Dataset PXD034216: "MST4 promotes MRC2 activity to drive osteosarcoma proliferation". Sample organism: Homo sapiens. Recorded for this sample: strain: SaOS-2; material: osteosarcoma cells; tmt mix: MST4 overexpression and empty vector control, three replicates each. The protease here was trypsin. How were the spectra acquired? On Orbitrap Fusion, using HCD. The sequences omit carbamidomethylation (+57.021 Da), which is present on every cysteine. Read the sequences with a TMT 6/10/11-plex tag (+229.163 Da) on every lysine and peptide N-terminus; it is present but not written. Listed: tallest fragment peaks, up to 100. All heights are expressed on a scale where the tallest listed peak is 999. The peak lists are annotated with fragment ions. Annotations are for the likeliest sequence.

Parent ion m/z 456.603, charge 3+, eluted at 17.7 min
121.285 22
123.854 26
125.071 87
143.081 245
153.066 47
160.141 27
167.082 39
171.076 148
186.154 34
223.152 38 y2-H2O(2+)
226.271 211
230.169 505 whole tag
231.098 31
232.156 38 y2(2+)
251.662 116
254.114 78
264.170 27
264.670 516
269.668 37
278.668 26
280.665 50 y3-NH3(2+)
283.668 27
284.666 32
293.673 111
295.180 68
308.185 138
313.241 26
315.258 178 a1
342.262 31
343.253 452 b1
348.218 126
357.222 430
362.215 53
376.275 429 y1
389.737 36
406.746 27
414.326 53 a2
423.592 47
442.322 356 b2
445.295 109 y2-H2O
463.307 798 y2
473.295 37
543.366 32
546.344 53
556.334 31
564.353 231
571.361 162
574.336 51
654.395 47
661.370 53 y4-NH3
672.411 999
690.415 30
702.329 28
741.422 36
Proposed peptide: LVM[+15.9949]TTNSK (prob. 70%); else LVM[+15.9949]TNTSK (prob. 30%)
The order of two neighbouring residues is in doubt.